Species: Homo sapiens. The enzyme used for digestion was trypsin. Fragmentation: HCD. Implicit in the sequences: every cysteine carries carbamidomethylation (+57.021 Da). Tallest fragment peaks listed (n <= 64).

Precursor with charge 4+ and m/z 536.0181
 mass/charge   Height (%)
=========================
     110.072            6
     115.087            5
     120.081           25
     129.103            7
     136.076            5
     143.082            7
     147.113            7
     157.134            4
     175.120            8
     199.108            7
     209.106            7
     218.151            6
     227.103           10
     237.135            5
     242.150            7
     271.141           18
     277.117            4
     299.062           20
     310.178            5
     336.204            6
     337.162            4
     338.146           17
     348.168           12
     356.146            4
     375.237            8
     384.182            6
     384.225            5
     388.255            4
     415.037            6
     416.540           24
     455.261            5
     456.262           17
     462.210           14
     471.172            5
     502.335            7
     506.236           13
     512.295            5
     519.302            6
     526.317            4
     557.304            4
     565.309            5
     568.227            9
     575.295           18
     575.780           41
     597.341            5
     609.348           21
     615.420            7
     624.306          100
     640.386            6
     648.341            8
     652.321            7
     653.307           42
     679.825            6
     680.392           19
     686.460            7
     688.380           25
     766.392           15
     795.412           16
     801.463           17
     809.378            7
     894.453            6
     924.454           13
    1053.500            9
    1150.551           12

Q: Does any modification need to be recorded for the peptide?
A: The answer is yes: deamidation on Q3.

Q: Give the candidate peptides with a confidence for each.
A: AHQ[Deamidated]PAFLQPPEEDAPHSLR, probability 99%

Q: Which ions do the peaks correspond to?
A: 110.072 imm H; 120.081 imm F; 175.120 y1; 199.108 Q[Deamidated]P-CO internal; 209.106 b2; 227.103 Q[Deamidated]P internal; 242.150 LQ internal; 338.146 b3; 356.146 PEE internal; 375.237 y3; 416.540 y11+++; 471.172 PEED internal; 506.236 b5; 512.295 y4; 568.227 PPEED internal; 575.780 y10++; 609.348 y5; 624.306 y11++; 653.307 b6; 679.825 y12-NH3++; 680.392 y6; 766.392 b7; 795.412 y7; 894.453 b8; 924.454 y8; 1053.500 y9; 1150.551 y10

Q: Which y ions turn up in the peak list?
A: y1, y3, y4, y5, y6, y7, y8, y9, y10 and y11.